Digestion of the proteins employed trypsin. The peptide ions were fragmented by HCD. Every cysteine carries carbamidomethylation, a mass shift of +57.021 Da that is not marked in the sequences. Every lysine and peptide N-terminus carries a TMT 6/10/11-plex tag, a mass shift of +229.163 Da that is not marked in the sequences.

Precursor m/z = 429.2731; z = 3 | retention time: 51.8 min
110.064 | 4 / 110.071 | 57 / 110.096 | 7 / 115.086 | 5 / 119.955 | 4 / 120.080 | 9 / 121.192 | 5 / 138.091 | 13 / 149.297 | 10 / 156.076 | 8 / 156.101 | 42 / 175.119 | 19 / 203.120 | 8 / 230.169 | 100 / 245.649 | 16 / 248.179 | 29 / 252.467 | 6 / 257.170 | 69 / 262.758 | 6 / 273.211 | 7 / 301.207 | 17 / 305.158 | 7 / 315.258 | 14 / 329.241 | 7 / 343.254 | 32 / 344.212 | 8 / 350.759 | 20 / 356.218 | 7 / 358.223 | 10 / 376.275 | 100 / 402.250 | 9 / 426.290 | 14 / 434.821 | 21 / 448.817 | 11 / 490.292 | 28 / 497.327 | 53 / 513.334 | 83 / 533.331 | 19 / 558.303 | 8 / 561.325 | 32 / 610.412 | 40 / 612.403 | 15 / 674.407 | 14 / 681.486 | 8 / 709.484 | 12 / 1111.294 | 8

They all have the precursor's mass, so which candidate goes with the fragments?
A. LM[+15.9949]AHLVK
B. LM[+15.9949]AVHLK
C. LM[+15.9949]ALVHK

C. The b and y ion matches total 4 for A, 4 for B and 8 for C.

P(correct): 99%
Fragment ions: 110.071: immonium H | 230.169: intact tag | 257.170: y2++ | 315.258: a1 | 343.254: b1 | 376.275: y1 | 426.290: b2-CH4SO | 490.292: b2 | 497.327: b3-CH4SO | 513.334: y2 | 533.331: a3 | 561.325: b3 | 610.412: b4-CH4SO | 612.403: y3 | 674.407: b4